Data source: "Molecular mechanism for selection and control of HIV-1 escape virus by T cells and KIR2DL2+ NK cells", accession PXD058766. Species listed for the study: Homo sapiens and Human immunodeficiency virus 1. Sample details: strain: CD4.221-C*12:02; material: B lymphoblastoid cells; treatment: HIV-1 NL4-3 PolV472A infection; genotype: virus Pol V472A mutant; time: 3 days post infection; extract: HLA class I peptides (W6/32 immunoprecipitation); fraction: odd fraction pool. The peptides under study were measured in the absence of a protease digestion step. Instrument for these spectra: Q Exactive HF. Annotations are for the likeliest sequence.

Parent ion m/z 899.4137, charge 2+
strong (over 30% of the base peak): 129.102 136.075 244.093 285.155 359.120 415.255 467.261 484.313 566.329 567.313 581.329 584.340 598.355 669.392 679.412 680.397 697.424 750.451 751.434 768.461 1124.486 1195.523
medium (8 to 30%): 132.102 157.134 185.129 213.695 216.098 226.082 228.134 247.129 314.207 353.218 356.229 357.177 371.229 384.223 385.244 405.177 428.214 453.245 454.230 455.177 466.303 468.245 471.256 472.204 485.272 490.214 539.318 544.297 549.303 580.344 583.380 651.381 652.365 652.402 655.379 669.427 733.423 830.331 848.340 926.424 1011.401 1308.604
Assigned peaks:
ion	m/z
y1 +L	132.102
y2 +D	247.129
y4 +NE	490.214
b8	848.340
b9 +Y	1011.401
b10 +I	1124.486
b11 +A	1195.523
b12 +L	1308.604
y4-H2O	472.204
b8-H2O	830.331
imm. Y	136.075
Suggested sequence: (pyro)-QSAYDGKDYIALNEDL
Probability correct: 90%
Modified residues: cyclisation to pyroglutamate on the N-terminus
Elemental formula: C79H116N18O30
Calculated mass: 1796.8105 Da
Explained intensity: 14%
Bond coverage: 7 of 15
Protein's organism: Homo sapiens
Order taken from the database: Q1-D8, N13-E14